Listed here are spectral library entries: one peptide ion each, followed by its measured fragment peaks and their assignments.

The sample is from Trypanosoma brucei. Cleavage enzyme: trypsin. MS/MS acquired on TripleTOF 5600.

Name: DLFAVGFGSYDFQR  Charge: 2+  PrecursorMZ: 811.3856
120.081 7 immonium F
133.087 7
175.120 4 y1
201.124 4 a2
215.140 5
229.121 5 b2
341.217 3
360.194 3
376.186 20 b3
382.661 4
432.245 3
433.223 3 y3-NH3
441.258 3
447.226 25 b4
450.246 6 y3
483.263 3
504.246 3
518.289 4 a5
546.283 7 b5
565.270 3 y4
584.317 6
586.327 8
589.350 3
603.309 6 b6
648.303 4
655.361 12
656.343 6
659.352 4
680.346 4
697.342 4 y12++
728.336 5 y5
730.391 4
750.391 6 b7
754.420 9
764.314 22
765.306 9
767.393 3
787.433 4
799.489 4
802.383 3 p-H2O++
807.419 4 b8
815.366 7 y6
872.382 27 y7
874.501 3
973.495 4
973.595 3
974.490 6
975.465 3
976.464 4
1003.589 3
1010.439 3
1019.449 23 y8
1021.547 3
1076.477 100 y9
1125.484 4
1175.548 20 y10
1185.593 6
1246.573 9 y11
1247.618 3
1345.545 4
1393.675 3 y12
1434.761 3
1509.818 5
2189.158 9
Est. probability: 0.99

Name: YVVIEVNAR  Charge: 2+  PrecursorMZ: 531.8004
136.077 7 immonium Y
185.167 2 internal VI-CO
213.160 2 internal VI
235.146 31 a2
246.157 1 y2
263.140 30 b2
317.192 1
342.205 2 internal VIE
343.169 1 y3-NH3
347.164 1
351.190 1
360.199 3 y3
362.207 12 b3
400.734 4 y7++
418.201 1
442.233 1 y4-NH3
459.268 12 y4
475.294 4 b4
501.222 1
505.246 2
522.794 1 p-H2O++
525.904 1
588.311 37 y5
592.266 5
604.328 2 b5
627.296 2
701.393 53 y6
702.406 3 y6 isotope
726.339 2
732.325 1
796.314 1
797.391 2
800.460 100 y7
818.431 1
851.351 1
854.429 2
867.347 1
890.502 2
899.519 5 y8
Est. probability: 0.99

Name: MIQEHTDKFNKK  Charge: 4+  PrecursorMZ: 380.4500
104.054 7 immonium M
110.073 3 immonium H
120.082 2 immonium F
129.101 4 y1-H2O
147.112 1 y1
172.118 2
217.138 13 a2
227.175 2
242.150 2
245.136 3 b2
249.097 1
275.207 3 y2
282.153 1
312.207 1
350.155 1
371.212 3
373.200 1
375.948 3 p-H2O++++
378.143 2
390.229 2 y6++
413.880 3
414.202 2
440.746 2 y7++
441.239 1
457.579 1
458.272 2
463.914 2
492.223 1 b8++
500.268 2 y8-H2O++
519.289 1 y4-NH3
532.279 2
533.286 4
536.317 1 y4
547.258 1
555.763 3
556.271 5
564.786 3 y9-H2O++
565.275 3 y9-NH3++
573.299 3
593.252 1
594.225 2
611.271 2
628.812 2 y10-H2O++
646.386 1
664.396 2
664.413 1 y5
734.370 1
742.360 1
880.484 3 y7
983.423 2
1017.535 3 y8
1146.582 5 y9
1239.598 3
1241.638 2
1256.631 17 y10-H2O
1274.646 7 y10
1274.654 9
1352.696 1
1369.721 4 y11-H2O
1387.730 21 y11
1452.749 2
1470.761 15
1501.755 5
1518.769 100 p
Est. probability: 0.99